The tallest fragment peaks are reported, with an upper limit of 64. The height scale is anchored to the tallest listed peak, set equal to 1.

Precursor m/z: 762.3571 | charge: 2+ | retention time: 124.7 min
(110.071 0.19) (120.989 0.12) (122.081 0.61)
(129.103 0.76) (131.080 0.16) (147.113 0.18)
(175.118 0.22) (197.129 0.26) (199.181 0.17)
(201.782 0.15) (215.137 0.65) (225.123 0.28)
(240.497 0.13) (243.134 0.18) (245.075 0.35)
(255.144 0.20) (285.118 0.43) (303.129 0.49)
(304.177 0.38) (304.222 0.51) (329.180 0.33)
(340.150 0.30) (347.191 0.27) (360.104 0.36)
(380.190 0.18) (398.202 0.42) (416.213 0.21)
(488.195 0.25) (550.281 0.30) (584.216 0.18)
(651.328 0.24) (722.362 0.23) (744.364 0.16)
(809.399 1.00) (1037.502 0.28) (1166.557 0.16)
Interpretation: ELDEDISATSSTQK
Confidence: 99%
Modifications: none; Molecular formula: C61H102N16O29; Error: -0.1 ppm; Explained intensity: 45%; Protein match: Ankyrin-2 isoform 1 (ANK2, U3FYB0); Organism: Callithrix jacchus; Measured neutral mass: 1522.700 Da; Residues the ladder does not order: E1-L2, D5-I6, S10-Q13
Peak labels:
147.113,y1 +K
550.281,y5
651.328,y6 +T
722.362,y7 +A
809.399,y8 +S
1037.502,y10 +DI
1166.557,y11 +E
243.134,b2 +EL
129.103,y1-18
225.123,b2-18
340.150,b3-18
584.216,b5-18
215.137,a2
360.104,int DED

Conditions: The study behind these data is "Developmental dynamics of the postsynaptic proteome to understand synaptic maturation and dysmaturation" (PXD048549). The study's record names Callithrix jacchus and Mus musculus. Proteins were digested with trypsin. Precursors were fragmented using HCD; instrument: Q Exactive HF-X.